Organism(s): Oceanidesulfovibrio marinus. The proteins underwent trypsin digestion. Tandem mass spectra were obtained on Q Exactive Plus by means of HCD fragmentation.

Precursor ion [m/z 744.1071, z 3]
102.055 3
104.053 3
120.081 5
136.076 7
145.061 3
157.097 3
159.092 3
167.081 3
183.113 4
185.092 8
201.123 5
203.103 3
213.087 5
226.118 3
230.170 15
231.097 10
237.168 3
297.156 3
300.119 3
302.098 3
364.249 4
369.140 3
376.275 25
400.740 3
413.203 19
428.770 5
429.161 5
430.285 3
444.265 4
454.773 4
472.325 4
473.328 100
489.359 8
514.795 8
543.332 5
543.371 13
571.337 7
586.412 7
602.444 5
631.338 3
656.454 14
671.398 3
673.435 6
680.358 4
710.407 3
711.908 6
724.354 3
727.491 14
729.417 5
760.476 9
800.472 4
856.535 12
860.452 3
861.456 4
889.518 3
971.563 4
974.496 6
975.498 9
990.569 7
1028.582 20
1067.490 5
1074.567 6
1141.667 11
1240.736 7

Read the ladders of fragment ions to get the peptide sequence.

The precursor sits at m/z 744.1071 with charge 3+, so the neutral mass is 2229.299 Da.

From the C-terminus, the y series, with water plus one proton (19.018) as its origin:
y1 376.275: +357.257 = K(+229.16)
y2 473.328: +97.053 = P
y3 586.412: +113.084 = L/I
y5 760.476: +174.064 = maybe S + S
y6 889.518: +129.042 = E
y7 990.569: +101.051 = T
Step from the last y ion to MH+: 1239.74 = a gap, not read here

b ladder from the N-terminus, baseline proton = 1.007:
b2 430.285: +429.278 = a gap, perhaps L/I + S, or T + V, after taking off the terminal +229.16
b3 543.371: +113.086 = L/I
b4 656.454: +113.083 = L/I
b5 727.491: +71.037 = A
b6 856.535: +129.044 = E
b7 971.563: +115.028 = maybe D
b8 1028.582: +57.019 = G
b9 1141.667: +113.085 = L/I
b10 1240.736: +99.069 = V

Result: {429.278}LLAE{115.028}GLVTE{174.064}LPK[+229.1629], incomplete where a mass is shown. Each L may be isoleucine.

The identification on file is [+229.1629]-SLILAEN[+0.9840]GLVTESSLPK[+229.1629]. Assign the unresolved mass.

429.278 = [+229.1629]-SL (calculated 429.279)
115.028 = N[+0.9840] (calculated 115.027)
174.064 = SS (calculated 174.064)
The peptide's calculated mass is 2229.287 Da.

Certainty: 0.99
Identified fragments: y1 +K[+229.1629] at 376.275, y2 +P at 473.328, y2++ at 237.168, y3 +L at 586.412, y5 +SS at 760.476, y6 +E at 889.518, y7 +T at 990.569, b2 +[+229.1629]-SL at 430.285, b3 +I at 543.371, b4 +L at 656.454, b5 +A at 727.491, b6 +E at 856.535, b7 +N[+0.9840] at 971.563, b8 +G at 1028.582, b9 +L at 1141.667, b10 +V at 1240.736, internal-VT-H2O at 183.113, internal-VT at 201.123, internal-TE-CO at 203.103, internal-TE-H2O at 213.087, internal-TE at 231.097, internal-EN[+0.9840]G at 302.098, imm E at 102.055, whole tag at 230.170